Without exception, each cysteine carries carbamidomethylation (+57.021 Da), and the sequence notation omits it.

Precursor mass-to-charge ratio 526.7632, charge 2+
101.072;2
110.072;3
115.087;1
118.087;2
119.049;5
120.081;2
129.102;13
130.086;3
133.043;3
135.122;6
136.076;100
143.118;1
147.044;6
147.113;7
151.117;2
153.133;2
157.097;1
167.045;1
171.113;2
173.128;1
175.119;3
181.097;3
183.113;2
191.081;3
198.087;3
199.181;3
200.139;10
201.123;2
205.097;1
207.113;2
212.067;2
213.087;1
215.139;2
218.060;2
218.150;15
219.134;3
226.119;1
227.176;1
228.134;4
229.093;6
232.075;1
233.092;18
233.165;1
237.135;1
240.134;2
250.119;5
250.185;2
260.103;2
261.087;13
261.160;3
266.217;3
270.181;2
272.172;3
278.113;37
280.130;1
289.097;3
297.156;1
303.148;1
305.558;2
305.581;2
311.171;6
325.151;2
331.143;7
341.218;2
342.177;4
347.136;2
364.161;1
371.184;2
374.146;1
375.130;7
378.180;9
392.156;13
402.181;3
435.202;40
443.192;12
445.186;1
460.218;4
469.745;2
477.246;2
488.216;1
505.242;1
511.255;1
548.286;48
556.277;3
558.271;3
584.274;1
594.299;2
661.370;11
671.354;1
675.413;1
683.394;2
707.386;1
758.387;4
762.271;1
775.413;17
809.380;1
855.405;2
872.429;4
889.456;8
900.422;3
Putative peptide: YNNILGCAK
Posterior probability: 99%
Modifications: only the fixed ones
Calculated monoisotopic mass: 1051.5121 Da
Share of listed intensity explained: 73%
Bonds covered: 8 of 8
Organism: Mus musculus
Measured neutral mass: 1051.512 Da
Order taken from the database: none
Fragment ions: 129.102 [y1-H2O], 130.086 [y1-NH3], 133.043 [imm. C(cam)], 136.076 [imm. Y], 143.118 [internal-LG-CO], 147.113 [y1], 171.113 [internal-LG], 199.181 [internal-IL-CO], 200.139 [y2-H2O], 201.123 [y2-NH3], 218.060 [internal-GC], 218.150 [y2], 227.176 [internal-IL], 228.134 [internal-NI], 229.093 [internal-NN], 232.075 [internal-CA], 250.119 [a2], 260.103 [b2-H2O], 261.087 [b2-NH3], 278.113 [b2], 289.097 [internal-GCA], 331.143 [internal-LGC], 341.218 [internal-NIL], 342.177 [internal-NNI], 364.161 [a3], 374.146 [b3-H2O], 375.130 [b3-NH3], 378.180 [y3], 392.156 [b3], 402.181 [internal-LGCA], 435.202 [y4], 477.246 [a4], 488.216 [b4-NH3], 505.242 [b4], 548.286 [y5], 661.370 [y6], 758.387 [y7-NH3], 775.413 [y7], 872.429 [y8-NH3], 889.456 [y8]

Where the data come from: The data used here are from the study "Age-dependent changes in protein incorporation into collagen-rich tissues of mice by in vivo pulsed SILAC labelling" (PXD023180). The sample originates from Mus musculus. Male mice were fed a heavy-lysine SILAC diet for 3-week pulses at different ages (weaning to 7 weeks, with or without a 3-week light chase; 12–15 weeks; 42–45 weeks). The study measured new protein incorporation into cartilage, bone, skin and plasma to follow proteome turnover during skeletal growth and ageing. Experimental condition: treatment: pulsed SILAC heavy lysine diet. Proteins were digested with trypsin. The experiment used HCD for fragmentation.